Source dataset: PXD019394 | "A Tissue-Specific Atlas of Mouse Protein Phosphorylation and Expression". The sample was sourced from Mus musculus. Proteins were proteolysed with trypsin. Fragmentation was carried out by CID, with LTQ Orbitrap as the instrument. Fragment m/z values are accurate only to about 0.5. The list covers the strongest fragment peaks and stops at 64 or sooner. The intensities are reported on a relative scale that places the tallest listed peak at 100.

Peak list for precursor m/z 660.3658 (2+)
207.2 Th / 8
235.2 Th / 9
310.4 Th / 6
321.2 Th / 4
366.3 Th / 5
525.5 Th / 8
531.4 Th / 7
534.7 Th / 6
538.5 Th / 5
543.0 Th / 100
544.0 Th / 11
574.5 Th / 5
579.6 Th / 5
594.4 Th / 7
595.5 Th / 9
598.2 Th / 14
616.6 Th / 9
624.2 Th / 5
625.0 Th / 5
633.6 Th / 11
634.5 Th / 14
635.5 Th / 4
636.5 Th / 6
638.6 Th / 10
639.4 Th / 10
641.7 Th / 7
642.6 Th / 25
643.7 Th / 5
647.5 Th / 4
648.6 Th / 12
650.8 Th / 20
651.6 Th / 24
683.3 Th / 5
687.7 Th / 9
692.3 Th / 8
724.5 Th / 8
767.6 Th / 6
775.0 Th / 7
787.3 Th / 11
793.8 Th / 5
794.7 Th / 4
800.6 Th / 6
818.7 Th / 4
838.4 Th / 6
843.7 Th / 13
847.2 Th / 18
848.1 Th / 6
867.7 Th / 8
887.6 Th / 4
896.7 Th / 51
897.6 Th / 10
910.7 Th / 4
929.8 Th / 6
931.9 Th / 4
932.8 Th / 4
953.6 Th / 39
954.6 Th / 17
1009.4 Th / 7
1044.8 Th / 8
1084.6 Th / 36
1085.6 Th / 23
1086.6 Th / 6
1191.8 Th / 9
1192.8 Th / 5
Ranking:
#1 KFDELLQLASR 90%
Chemical formula: C59H98N16O18 | Precursor mass error: -5.6 ppm | Intensity explained: 11% | Cleavages seen: 6 of 10 | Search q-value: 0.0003 | Protein: 4'-phosphopantetheine phosphatase (Pank4, Q80YV4) | Precursor neutral mass: 1318.717 Da | Residues whose order the peaks leave open: Q7-R11
Peak labels:
- 574.5: y5+
- 633.6: b5+
- 651.6: parent-H2O++
- 687.7: y6+
- 800.6: y7+
- 929.8: y8+
- 1044.8: y9+
- 1191.8: y10+
- 1192.8: y10+ isotope